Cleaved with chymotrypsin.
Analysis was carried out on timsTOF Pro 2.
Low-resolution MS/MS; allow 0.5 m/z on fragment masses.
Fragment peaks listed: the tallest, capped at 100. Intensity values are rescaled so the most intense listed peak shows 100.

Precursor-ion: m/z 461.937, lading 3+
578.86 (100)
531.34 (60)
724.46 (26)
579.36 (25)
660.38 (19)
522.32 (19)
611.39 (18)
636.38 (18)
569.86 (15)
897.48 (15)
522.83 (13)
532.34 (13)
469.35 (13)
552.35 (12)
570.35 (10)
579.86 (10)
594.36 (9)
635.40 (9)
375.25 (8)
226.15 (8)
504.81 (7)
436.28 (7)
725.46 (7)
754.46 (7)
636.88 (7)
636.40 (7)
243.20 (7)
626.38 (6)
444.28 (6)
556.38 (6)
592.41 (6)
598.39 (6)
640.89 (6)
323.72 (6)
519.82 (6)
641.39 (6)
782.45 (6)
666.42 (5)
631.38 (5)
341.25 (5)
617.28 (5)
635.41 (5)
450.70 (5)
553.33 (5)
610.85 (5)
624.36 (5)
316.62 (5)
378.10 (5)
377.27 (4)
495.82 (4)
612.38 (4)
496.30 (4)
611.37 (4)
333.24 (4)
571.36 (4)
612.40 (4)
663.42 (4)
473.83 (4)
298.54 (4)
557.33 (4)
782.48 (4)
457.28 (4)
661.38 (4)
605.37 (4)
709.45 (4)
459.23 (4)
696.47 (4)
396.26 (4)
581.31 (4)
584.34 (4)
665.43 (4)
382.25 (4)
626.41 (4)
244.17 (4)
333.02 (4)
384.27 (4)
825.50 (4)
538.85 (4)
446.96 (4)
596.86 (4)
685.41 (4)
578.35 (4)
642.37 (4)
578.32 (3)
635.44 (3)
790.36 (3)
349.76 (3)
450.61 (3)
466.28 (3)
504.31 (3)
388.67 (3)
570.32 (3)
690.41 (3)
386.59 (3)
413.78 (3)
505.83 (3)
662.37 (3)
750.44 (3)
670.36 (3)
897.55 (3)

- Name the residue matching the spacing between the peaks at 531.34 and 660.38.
  The step is 129.04; glutamate (E) has residue mass 129.04 and matches it.

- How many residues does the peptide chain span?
  It contains 12 residues.

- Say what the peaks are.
  578.86 is y10²⁺ | 531.34 is y5 | 724.46 is b6 | 660.38 is y6 | 522.32 is y9²⁺ | 611.39 is b5 | 569.86 is y10-H2O²⁺ | 532.34 is y5 13C | 469.35 is a4 | 594.36 is b5-NH3 | 635.40 is y11²⁺ | 375.25 is y3 | 725.46 is b6 13C | 341.25 is b3 | 612.38 is b5 13C | 661.38 is y6 13C

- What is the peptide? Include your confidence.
    NLLRNIEGVDKL, 99%

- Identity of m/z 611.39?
  The m/z 611.39 peak is b5, meaning the first 5 residues (NLLRN), charge 1+.

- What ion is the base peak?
  m/z 578.86: y10²⁺, the last 10 residues (LRNIEGVDKL), charge 2+.

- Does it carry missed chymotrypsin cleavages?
  Count: 2. Location: after L2 and L3.